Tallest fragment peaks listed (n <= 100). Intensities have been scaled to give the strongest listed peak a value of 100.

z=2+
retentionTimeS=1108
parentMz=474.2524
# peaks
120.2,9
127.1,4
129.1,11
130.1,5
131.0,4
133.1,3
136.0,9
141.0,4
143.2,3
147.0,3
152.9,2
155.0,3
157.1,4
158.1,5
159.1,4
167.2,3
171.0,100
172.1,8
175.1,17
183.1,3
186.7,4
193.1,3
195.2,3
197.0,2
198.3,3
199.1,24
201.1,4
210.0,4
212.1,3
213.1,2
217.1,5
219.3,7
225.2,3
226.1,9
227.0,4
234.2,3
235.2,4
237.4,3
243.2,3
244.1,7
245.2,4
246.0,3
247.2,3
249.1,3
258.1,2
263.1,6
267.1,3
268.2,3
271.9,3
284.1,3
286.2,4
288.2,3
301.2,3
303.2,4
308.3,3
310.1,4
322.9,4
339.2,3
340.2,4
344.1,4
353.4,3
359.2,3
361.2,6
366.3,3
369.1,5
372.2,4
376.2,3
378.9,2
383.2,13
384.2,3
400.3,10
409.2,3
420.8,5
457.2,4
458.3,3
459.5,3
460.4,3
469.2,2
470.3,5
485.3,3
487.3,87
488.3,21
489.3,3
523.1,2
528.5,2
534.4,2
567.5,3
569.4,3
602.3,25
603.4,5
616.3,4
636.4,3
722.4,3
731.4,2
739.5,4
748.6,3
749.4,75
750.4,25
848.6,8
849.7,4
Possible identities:
  VVFDSPQR | 99%
Calculated monoisotopic mass: 946.4872 Da | Error: +3.2 ppm | Order not fixed by the main ion series: none
Marked peaks: 175.1 y1, 303.2 y2, 400.3 y3, 487.3 y4, 602.3 y5, 749.4 y6, 199.1 b2, 157.1 y1-H2O, 158.1 y1-NH3, 383.2 y3-NH3, 469.2 y4-H2O, 470.3 y4-NH3, 731.4 y6-H2O, 171.0 a2, 120.2 immonium F, 384.2 y3-NH3 iso1, 488.3 y4 iso1, 603.4 y5 iso1, 750.4 y6 iso1

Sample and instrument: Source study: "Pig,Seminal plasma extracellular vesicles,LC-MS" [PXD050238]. The sample comes from Sus scrofa domesticus. The proteins had been digested by trypsin. Fragmentation by HCD; spectra measured on Orbitrap Fusion. Fragment tolerance: 0.5 m/z.